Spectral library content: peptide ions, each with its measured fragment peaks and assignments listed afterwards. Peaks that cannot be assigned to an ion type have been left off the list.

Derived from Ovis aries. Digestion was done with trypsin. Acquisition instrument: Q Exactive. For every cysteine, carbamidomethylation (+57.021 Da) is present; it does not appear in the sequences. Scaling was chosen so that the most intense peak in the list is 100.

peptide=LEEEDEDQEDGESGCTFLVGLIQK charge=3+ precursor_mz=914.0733
[215.139, 25] a2+
[233.164, 18] int FL-CO
[242.150, 14] int IQ
[243.134, 34] b2+
[245.076, 13] int ED
[257.161, 16] y2-H2O+
[258.145, 34] y2-NH3+
[261.159, 7] int FL
[270.181, 6] int LVG
[275.171, 25] y2+
[284.197, 13] int GLI
[354.169, 6] b3-H2O+
[383.265, 7] int LVGL
[388.256, 38] y3+
[501.339, 8] y4+
[558.360, 100] y5+
[598.239, 6] b5-H2O+
[657.433, 51] y6+
[745.298, 9] b6+
[770.510, 44] y7+
[860.323, 16] b7+
[917.582, 19] y8+
[1018.634, 23] y9+
[1178.667, 6] y10+
Match confidence: 99%